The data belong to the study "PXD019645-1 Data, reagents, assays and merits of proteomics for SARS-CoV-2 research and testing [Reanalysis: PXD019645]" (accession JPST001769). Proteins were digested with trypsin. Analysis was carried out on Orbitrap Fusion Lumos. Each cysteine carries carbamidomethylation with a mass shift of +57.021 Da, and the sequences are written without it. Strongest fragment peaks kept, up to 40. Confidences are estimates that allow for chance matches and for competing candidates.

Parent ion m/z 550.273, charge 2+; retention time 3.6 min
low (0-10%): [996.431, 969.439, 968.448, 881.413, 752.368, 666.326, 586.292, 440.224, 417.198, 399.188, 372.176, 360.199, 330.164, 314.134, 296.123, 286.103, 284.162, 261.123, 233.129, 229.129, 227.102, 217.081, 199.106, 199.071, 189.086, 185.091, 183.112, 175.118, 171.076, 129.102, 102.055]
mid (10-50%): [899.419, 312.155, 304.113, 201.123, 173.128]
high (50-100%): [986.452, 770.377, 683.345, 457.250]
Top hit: ISESPEPGQR
Assignment confidence: 99%
Elemental formula: C45H74N14O18 | Monoisotopic mass: 1098.5306 Da | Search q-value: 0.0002 | Measured neutral mass: 1098.531 Da
Ion assignments:
- 102.06: Imm-E
- 173.13: a2
- 175.12: y1
- 183.11: b2-H2O
- 185.09: internal SP
- 189.09: internal SE-CO
- 199.07: internal SE-H2O
- 199.11: internal PE-CO
- 201.12: b2
- 217.08: internal SE
- 227.10: internal PE
- 286.10: internal SES-H2O
- 296.12: internal ESP-H2O
- 304.11: internal SES
- 312.16: b3-H2O
- 314.13: internal ESP
- 330.16: b3
- 360.20: y3
- 399.19: b4-H2O
- 417.20: b4
- 440.22: y4-NH3
- 457.25: y4
- 586.29: y5
- 683.35: y6
- 752.37: y7-H2O
- 770.38: y7
- 881.41: y8-H2O
- 899.42: y8
- 968.45: y9-H2O
- 986.45: y9